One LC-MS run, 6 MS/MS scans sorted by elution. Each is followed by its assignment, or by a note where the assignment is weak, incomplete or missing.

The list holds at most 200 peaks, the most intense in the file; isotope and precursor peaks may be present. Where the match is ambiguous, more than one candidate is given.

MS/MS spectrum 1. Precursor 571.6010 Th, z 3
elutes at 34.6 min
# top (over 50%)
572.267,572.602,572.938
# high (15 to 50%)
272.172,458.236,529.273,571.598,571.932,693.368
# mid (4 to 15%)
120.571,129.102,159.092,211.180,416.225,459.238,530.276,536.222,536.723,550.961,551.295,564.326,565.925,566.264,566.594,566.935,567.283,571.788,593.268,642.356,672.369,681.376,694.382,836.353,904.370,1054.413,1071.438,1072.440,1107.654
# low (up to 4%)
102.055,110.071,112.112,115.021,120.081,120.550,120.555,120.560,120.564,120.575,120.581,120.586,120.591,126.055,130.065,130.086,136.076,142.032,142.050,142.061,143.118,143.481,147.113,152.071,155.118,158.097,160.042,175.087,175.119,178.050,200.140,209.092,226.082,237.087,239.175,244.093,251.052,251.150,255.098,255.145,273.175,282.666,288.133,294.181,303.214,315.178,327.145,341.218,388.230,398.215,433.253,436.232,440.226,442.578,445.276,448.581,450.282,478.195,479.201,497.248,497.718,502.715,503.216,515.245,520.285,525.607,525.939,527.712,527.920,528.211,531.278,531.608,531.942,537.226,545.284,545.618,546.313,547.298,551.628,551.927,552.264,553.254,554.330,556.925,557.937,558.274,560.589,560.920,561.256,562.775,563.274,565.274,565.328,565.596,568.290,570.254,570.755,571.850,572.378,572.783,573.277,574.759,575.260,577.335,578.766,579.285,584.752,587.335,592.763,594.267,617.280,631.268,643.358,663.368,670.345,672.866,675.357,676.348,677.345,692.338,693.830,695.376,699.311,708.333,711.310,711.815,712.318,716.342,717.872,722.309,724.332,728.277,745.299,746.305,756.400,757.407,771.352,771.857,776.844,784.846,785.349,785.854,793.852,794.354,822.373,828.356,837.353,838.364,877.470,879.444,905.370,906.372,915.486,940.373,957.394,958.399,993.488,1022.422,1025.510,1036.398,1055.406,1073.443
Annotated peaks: 102.055 (imm E), 159.092 (imm W), 175.119 (y1), 255.145 (y2-NH3), 272.172 (y2), 273.175 (y2 isotope), 327.145 (b2), 440.226 (y4-H2O), 458.236 (y4), 459.238 (y4 isotope), 527.712 (b8-NH3++), 528.211 (b8-NH3++ isotope), 529.273 (y5), 530.276 (y5 isotope), 531.278 (y5 2nd isotope), 536.222 (b8++), 536.723 (b8++ isotope), 537.226 (b8++ 2nd isotope), 565.596 (parent-H2O+++), 565.925 (parent-NH3+++), 571.598 (parent+++), 571.932 (parent+++ isotope), 592.763 (b9++), 642.356 (y6), 643.358 (y6 isotope), 693.830 (y12++), 699.311 (b5), 756.400 (y7), 757.407 (y7 isotope), 828.356 (b6), 940.373 (b7-NH3), 957.394 (b7), 958.399 (b7 isotope), 1054.413 (b8-NH3), 1071.438 (b8), 1072.440 (b8 isotope), 1073.443 (b8 2nd isotope)
Top hit: [Delta:H(2)C(2)]-NWKEDEENIAGEPR (confidence 0.85) or something else (confidence 0.15)

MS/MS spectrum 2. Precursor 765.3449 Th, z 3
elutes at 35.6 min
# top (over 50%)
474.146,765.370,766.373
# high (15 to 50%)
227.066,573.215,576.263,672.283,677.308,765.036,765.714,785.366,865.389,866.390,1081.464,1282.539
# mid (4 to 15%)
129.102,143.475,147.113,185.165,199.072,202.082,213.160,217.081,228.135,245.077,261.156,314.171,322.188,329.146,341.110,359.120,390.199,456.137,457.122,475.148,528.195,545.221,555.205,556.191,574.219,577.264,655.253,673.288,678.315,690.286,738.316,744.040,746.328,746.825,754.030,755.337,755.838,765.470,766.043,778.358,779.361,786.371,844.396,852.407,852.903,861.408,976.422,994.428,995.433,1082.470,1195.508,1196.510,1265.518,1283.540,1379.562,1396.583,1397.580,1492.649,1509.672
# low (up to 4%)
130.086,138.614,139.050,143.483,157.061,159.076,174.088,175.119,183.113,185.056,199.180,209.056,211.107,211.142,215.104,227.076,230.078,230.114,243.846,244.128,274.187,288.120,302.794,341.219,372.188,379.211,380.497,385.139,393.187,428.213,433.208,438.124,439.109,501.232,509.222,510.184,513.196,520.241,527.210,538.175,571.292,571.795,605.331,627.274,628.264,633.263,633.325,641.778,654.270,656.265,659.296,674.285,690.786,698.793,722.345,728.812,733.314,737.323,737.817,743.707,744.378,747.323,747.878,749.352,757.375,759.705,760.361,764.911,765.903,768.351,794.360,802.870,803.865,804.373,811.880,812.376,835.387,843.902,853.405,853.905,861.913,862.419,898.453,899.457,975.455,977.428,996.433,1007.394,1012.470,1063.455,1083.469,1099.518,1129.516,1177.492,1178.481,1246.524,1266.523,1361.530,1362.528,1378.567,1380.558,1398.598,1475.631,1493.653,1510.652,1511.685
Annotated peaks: nothing assigned
Top hit: no confident match

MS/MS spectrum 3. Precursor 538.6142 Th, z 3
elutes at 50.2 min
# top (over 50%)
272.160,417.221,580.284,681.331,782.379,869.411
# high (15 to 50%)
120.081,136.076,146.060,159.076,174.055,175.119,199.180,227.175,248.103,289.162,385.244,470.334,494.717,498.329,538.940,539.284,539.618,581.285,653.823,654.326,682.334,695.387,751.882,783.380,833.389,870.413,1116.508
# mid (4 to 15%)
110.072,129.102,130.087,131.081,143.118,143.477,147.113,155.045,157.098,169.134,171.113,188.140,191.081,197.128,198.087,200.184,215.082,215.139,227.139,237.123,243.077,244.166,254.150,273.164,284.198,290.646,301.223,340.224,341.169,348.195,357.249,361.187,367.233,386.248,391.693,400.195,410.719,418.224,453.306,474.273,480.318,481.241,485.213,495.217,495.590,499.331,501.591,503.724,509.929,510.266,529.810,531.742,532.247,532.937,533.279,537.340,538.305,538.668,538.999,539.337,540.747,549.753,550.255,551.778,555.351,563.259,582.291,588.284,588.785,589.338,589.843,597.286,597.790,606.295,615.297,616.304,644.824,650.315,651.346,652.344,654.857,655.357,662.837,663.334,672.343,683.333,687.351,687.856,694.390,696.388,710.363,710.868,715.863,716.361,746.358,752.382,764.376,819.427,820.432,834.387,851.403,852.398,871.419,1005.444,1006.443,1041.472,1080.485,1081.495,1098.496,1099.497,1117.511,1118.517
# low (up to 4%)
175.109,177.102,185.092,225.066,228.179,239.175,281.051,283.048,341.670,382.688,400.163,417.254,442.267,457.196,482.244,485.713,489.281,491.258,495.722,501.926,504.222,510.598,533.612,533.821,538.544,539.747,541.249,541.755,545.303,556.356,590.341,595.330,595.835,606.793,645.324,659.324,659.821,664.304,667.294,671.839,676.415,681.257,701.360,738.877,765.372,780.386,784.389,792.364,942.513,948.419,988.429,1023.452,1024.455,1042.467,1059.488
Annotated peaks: 131.081 (a2), 136.076 (imm Y), 143.118 (int(GI-CO)), 159.076 (b2), 171.113 (int(GI)), 175.119 (y1), 199.180 (int(IL-CO)), 200.184 (int(IL-CO) isotope), 227.175 (int(IL)), 228.179 (int(IL) isotope), 244.166 (a3), 248.103 (int(GW[Trp->Kynurenin])), 254.150 (b3-H2O), 272.160 (b3), 273.164 (b3 isotope), 284.198 (int(GIL)), 289.162 (y2), 290.646 (y4++), 341.169 (y5++), 341.670 (y5++ isotope), 357.249 (a4), 361.187 (int(LGW[Trp->Kynurenin])), 367.233 (b4-H2O), 382.688 (y6-H2O++), 385.244 (b4), 386.248 (b4 isotope), 391.693 (y6++), 400.195 (y3-NH3), 417.221 (y3), 418.224 (y3 isotope), 470.334 (a5), 474.273 (int(LLGW[Trp->Kynurenin])), 480.318 (b5-H2O), 498.329 (b5), 499.331 (b5 isotope), 532.937 (parent-NH3+++), 549.753 (y9-H2O++), 550.255 (y9-H2O++ isotope), 555.351 (b6), 556.356 (b6 isotope), 563.259 (y4-NH3), 580.284 (y4), 581.285 (y4 isotope), 582.291 (y4 2nd isotope), 606.295 (y10-H2O++), 606.793 (y10-H2O++ isotope), 615.297 (y10++), 662.837 (y11-H2O++), 663.334 (y11-H2O++ isotope), 664.304 (y5-NH3), 671.839 (y11++), 672.343 (y11++ isotope), 681.331 (y5), 682.334 (y5 isotope), 683.333 (y5 2nd isotope), 764.376 (y6-H2O), 782.379 (y6), 783.380 (y6 isotope), 784.389 (y6 2nd isotope), 851.403 (y7-H2O), 869.411 (y7), 870.413 (y7 isotope), 871.419 (y7 2nd isotope), 1041.472 (y8-H2O), 1042.467 (y8-H2O isotope), 1059.488 (y8), 1098.496 (y9-H2O), 1099.497 (y9-H2O isotope), 1116.508 (y9), 1117.511 (y9 isotope), 1118.517 (y9 2nd isotope)
Top hit: TGILLGW[Trp->Kynurenin]STTYQNR (confidence 0.90)

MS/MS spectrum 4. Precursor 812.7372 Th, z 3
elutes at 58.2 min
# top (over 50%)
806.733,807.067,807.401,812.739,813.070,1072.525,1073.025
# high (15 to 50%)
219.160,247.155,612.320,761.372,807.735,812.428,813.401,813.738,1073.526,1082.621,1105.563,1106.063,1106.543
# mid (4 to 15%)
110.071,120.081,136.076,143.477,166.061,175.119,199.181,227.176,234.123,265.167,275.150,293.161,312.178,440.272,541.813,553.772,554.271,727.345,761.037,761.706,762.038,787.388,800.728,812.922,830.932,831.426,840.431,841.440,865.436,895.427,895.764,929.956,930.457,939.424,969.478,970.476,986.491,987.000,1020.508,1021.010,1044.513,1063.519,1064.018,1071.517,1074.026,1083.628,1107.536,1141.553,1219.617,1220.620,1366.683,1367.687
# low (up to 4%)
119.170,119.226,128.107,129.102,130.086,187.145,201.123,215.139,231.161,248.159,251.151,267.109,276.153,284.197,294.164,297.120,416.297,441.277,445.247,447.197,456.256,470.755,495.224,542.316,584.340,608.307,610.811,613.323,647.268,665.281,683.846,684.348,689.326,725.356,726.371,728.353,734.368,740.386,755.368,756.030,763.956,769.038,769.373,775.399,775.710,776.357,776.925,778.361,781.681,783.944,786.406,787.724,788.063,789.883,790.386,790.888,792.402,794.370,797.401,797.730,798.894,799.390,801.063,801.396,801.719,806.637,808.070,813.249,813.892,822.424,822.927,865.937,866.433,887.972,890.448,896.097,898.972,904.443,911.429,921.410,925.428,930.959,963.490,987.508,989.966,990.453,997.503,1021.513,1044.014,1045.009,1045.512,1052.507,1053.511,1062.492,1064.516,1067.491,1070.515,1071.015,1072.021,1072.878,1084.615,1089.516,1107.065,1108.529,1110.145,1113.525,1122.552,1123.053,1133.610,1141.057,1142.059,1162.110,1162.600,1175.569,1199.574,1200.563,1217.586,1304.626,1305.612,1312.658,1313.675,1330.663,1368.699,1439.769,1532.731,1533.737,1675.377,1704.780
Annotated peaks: 110.071 (imm H), 120.081 (imm F), 128.107 (a1), 136.076 (imm Y), 175.119 (y1), 251.151 (int(LH)), 265.167 (a2), 267.109 (int(HE)), 275.150 (b2-H2O), 276.153 (b2-H2O isotope), 293.161 (b2), 294.164 (b2 isotope), 312.178 (y2), 440.272 (y3), 441.277 (y3 isotope), 447.197 (b4-H2O), 553.772 (y9++), 554.271 (y9++ isotope), 612.320 (y5), 613.323 (y5 isotope), 683.846 (y11++), 684.348 (y11++ isotope), 689.326 (b6-H2O), 725.356 (b12-H2O++), 727.345 (y6), 728.353 (y6 isotope), 734.368 (b12++), 740.386 (y12++), 761.037 (y19+++), 761.372 (y19+++ isotope), 761.706 (y19+++ 2nd isotope), 762.038 (y19+++ 3rd isotope), 776.357 (b7-H2O), 789.883 (b13-H2O++), 790.386 (b13-H2O++ isotope), 790.888 (b13-H2O++ 2nd isotope), 794.370 (b7), 798.894 (b13++), 799.390 (b13++ isotope), 806.733 (parent-H2O+++), 807.067 (parent-NH3+++), 807.401 (parent-NH3+++ isotope), 807.735 (parent-NH3+++ 2nd isotope), 808.070 (parent-NH3+++ 3rd isotope), 812.739 (parent+++), 813.070 (parent+++ isotope), 813.401 (parent+++ 2nd isotope), 813.738 (parent+++ 3rd isotope), 822.424 (y7-H2O), 840.431 (y7), 841.440 (y7 isotope), 865.436 (y14++), 865.937 (y14++ isotope), 866.433 (y14++ 2nd isotope), 929.956 (y15++), 930.457 (y15++ isotope), 930.959 (y15++ 2nd isotope), 939.424 (b8-H2O), 969.478 (y8), 970.476 (y8 isotope), 986.491 (y16++), 987.000 (y16++ isotope), 987.508 (y16++ 2nd isotope), 989.966 (b17-H2O++), 1044.014 (y17++), 1052.507 (b9-H2O), 1053.511 (b9-H2O isotope), 1063.519 (y18-H2O++), 1064.018 (y18-NH3++), 1064.516 (y18-NH3++ isotope), 1070.515 (b9), 1071.517 (b9 isotope), 1072.525 (y18++), 1073.025 (y18++ isotope), 1073.526 (y18++ 2nd isotope), 1074.026 (y18++ 3rd isotope), 1089.516 (y9-NH3), 1106.543 (y9), 1122.552 (b19-H2O++), 1123.053 (b19-H2O++ isotope), 1141.057 (y19++), 1141.553 (y19++ isotope), 1142.059 (y19++ 2nd isotope), 1199.574 (b10-H2O), 1217.586 (b10), 1219.617 (y10), 1220.620 (y10 isotope), 1312.658 (b11-H2O), 1330.663 (b11), 1366.683 (y11), 1367.687 (y11 isotope), 1368.699 (y11 2nd isotope)
Top hit: [Acetyl]-IHGDLESYIFLHELDGDKHR (confidence 0.75) or something else (confidence 0.25)

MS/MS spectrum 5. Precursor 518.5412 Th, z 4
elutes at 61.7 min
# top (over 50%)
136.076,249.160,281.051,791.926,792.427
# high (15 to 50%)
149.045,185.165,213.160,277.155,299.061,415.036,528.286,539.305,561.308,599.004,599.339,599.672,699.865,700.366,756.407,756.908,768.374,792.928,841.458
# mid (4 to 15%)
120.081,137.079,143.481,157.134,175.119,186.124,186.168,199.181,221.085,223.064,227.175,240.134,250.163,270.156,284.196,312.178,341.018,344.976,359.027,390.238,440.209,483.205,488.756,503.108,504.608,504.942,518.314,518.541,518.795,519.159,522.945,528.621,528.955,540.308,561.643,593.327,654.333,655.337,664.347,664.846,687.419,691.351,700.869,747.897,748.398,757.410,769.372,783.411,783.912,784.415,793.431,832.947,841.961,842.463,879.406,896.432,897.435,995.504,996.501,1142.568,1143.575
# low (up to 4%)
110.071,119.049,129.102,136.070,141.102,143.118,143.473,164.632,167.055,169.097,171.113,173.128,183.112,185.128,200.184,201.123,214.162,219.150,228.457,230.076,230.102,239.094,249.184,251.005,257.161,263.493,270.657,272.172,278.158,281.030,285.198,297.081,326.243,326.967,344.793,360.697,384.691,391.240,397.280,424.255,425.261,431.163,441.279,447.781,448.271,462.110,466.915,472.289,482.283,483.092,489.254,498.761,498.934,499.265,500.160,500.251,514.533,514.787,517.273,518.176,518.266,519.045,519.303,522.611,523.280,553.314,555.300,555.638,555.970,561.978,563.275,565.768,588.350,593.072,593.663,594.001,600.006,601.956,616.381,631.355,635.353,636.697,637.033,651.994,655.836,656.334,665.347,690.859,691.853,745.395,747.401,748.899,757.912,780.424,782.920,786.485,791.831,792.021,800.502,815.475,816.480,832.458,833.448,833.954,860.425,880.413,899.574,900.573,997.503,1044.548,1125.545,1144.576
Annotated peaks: 110.071 (imm H), 120.081 (imm F), 136.076 (imm Y), 137.079 (imm Y isotope), 143.118 (int(VA-CO)), 157.134 (int(AL-CO)), 171.113 (int(VA)), 175.119 (y1), 185.128 (int(AL)), 185.165 (int(LV-CO)), 186.168 (int(LV-CO) isotope), 199.181 (int(LL-CO)), 200.184 (int(LL-CO) isotope), 213.160 (int(LV)), 214.162 (int(LV) isotope), 227.175 (int(LL)), 230.076 (int(ND)), 249.160 (a2), 250.163 (a2 isotope), 257.161 (int(AK[Carbamidomethyl])), 270.156 (y5++), 270.657 (y5++ isotope), 277.155 (b2), 278.158 (b2 isotope), 284.196 (int(LVA)), 285.198 (int(LVA) isotope), 312.178 (y2), 326.243 (int(LLV)), 384.691 (y7++), 390.238 (b3), 391.240 (b3 isotope), 397.280 (int(LLVA)), 440.209 (y8-NH3++), 441.279 (int(ALAK[Carbamidomethyl])), 466.915 (y12+++), 482.283 (y4), 504.608 (y13+++), 504.942 (y13+++ isotope), 518.541 (parent++++), 518.795 (parent++++ isotope), 519.045 (parent++++ 2nd isotope), 528.286 (y14+++), 528.621 (y14+++ isotope), 528.955 (y14+++ 2nd isotope), 539.305 (y5), 540.308 (y5 isotope), 561.308 (y15+++), 561.643 (y15+++ isotope), 561.978 (y15+++ 2nd isotope), 563.275 (y10-NH3++), 599.004 (y16+++), 599.339 (y16+++ isotope), 599.672 (y16+++ 2nd isotope), 600.006 (y16+++ 3rd isotope), 636.697 (y17+++), 637.033 (y17+++ isotope), 654.333 (y6), 655.337 (y6 isotope), 656.334 (y6 2nd isotope), 664.347 (y11++), 664.846 (y11++ isotope), 665.347 (y11++ 2nd isotope), 690.859 (y12-H2O++), 691.351 (y12-NH3++), 691.853 (y12-NH3++ isotope), 699.865 (y12++), 700.366 (y12++ isotope), 700.869 (y12++ 2nd isotope), 747.401 (y13-H2O++), 747.897 (y13-NH3++), 748.398 (y13-NH3++ isotope), 748.899 (y13-NH3++ 2nd isotope), 756.407 (y13++), 756.908 (y13++ isotope), 757.410 (y13++ 2nd isotope), 757.912 (y13++ 3rd isotope), 768.374 (y7), 769.372 (y7 isotope), 782.920 (y14-H2O++), 783.411 (y14-NH3++), 783.912 (y14-NH3++ isotope), 784.415 (y14-NH3++ 2nd isotope), 791.926 (y14++), 792.427 (y14++ isotope), 792.928 (y14++ 2nd isotope), 793.431 (y14++ 3rd isotope), 832.458 (y15-H2O++), 832.947 (y15-NH3++), 833.448 (y15-NH3++ isotope), 833.954 (y15-NH3++ 2nd isotope), 841.458 (y15++), 841.961 (y15++ isotope), 842.463 (y15++ 2nd isotope), 879.406 (y8-NH3), 880.413 (y8-NH3 isotope), 896.432 (y8), 897.435 (y8 isotope), 995.504 (y9), 996.501 (y9 isotope), 997.503 (y9 2nd isotope), 1125.545 (y10-NH3), 1142.568 (y10), 1143.575 (y10 isotope), 1144.576 (y10 2nd isotope)
Top hit: YLLVALAK[Carbamidomethyl]FVQNDGGLHR (confidence 0.90)

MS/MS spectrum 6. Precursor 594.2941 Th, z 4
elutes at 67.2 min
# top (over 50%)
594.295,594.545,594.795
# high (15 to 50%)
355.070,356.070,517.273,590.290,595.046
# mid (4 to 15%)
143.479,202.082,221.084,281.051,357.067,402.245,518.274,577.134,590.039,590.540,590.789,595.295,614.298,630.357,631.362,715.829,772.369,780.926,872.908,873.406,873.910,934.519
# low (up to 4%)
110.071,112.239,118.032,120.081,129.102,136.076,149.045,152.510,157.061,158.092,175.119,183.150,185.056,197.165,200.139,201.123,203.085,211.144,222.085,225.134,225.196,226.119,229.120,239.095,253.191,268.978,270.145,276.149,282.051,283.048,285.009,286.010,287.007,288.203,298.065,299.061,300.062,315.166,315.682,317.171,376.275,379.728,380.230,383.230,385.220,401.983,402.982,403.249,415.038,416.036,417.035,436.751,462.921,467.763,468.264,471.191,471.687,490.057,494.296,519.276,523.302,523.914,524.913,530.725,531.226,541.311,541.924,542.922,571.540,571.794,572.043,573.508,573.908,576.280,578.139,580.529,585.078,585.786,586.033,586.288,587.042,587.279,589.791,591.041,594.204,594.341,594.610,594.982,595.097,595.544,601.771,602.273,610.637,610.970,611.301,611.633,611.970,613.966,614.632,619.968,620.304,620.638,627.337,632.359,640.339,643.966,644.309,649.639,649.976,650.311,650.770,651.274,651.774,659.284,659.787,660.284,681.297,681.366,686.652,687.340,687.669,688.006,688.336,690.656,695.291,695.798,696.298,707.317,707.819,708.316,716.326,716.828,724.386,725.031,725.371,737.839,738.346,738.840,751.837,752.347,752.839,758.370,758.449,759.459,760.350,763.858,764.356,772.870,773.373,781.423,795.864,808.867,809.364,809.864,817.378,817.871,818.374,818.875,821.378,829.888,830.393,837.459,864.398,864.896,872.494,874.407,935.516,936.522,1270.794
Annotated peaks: 120.081 (imm F), 158.092 (y1-NH3), 175.119 (y1), 185.056 (b2-NH3), 202.082 (b2), 203.085 (b2 isotope), 288.203 (y2), 315.166 (b3), 315.682 (y5++), 379.728 (y6++), 380.230 (y6++ isotope), 385.220 (y3-NH3), 402.245 (y3), 403.249 (y3 isotope), 436.751 (y7++), 517.273 (y4), 518.274 (y4 isotope), 519.276 (y4 2nd isotope), 589.791 (parent-H2O++++), 590.039 (parent-NH3++++), 590.290 (parent-NH3++++ isotope), 590.540 (parent-NH3++++ 2nd isotope), 590.789 (parent-NH3++++ 3rd isotope), 594.295 (parent++++), 594.545 (parent++++ isotope), 594.795 (parent++++ 2nd isotope), 595.046 (parent++++ 3rd isotope), 630.357 (y5), 631.362 (y5 isotope), 649.639 (y16+++), 649.976 (y16+++ isotope), 650.311 (y16+++ 2nd isotope), 687.340 (y17+++), 687.669 (y17+++ isotope), 688.006 (y17+++ 2nd isotope), 688.336 (y17+++ 3rd isotope), 725.031 (y18+++), 725.371 (y18+++ isotope), 758.449 (y6), 759.459 (y6 isotope), 864.398 (b15-NH3++), 864.896 (b15-NH3++ isotope), 872.494 (y7), 872.908 (b15++), 873.406 (b15++ isotope), 873.910 (b15++ 2nd isotope), 874.407 (b15++ 3rd isotope)
Top hit: SNILDSIC[Carbamidomethyl]FIMGINKLDNIR and a calcium ion in place of two protons (+37.947 Da), position not fixed by the fragments (confidence 0.90)

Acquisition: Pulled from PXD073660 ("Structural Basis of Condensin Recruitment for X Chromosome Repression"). The origin of the sample is Caenorhabditis elegans. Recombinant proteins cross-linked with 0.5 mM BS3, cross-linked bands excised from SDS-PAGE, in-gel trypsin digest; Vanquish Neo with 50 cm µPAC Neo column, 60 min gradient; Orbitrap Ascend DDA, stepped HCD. Recorded for this sample: treatment: BS3 cross-linking; dose: 0.5 mM BS3; extract: in-gel trypsin digest of cross-linked bands. Proteolysis: trypsin. Data were collected on Orbitrap Ascend.